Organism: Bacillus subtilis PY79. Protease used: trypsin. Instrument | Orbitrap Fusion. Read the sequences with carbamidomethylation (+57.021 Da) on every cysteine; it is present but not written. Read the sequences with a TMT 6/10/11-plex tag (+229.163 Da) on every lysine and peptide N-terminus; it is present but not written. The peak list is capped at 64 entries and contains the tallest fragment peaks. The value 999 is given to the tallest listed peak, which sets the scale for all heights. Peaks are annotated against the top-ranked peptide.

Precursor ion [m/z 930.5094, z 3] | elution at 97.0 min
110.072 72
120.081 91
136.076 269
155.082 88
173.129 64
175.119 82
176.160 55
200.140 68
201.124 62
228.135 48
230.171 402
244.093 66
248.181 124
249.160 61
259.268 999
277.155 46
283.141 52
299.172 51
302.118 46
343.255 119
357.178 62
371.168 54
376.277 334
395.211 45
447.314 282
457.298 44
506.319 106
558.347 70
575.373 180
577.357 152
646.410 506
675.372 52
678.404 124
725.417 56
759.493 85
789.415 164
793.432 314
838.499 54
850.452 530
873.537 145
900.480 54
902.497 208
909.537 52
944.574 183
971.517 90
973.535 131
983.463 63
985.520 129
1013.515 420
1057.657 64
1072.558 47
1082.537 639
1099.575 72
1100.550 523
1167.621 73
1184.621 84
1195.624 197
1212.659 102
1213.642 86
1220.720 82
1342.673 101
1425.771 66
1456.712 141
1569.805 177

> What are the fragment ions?
y1 = 376.277, y2 = 447.314, y3 = 575.373, y4 = 646.410, y5 = 759.493, y6 = 873.537, y7 = 944.574, y8 = 1057.657, y9 = 1220.720, b1 = 343.255, b2 = 506.319, b3 = 577.357, b4 = 678.404, b5 = 793.432, b6 = 850.452, b7 = 1013.515, b8 = 1100.550, b9 = 1213.642, b10 = 1342.673, b11 = 1456.712, b12 = 1569.805, y3-NH3 = 558.347, b8-H2O = 1082.537, b9-H2O = 1195.624, a7 = 985.520, a8 = 1072.558, internal-SL-CO = 173.129, internal-NI-CO = 200.140, internal-SL = 201.124, internal-NI = 228.135, internal-EN = 244.093, internal-IY-CO = 249.160, internal-IY = 277.155, internal-LAN = 299.172, internal-LEN = 357.178, immonium Y = 136.076, whole tag = 230.171

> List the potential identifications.
IYATDGYSLENIYLANIAQAK
Certainty: 99%

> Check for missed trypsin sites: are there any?
Zero missed sites.

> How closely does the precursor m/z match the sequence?
Computed m/z 930.5090, giving +0.4 ppm error.

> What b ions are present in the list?
b1, b2, b3, b4, b5, b6, b7, b8, b9, b10, b11 and b12.

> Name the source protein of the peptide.
Minor cardiolipin synthase ClsB (clsB, P45865), residues 226 to 246.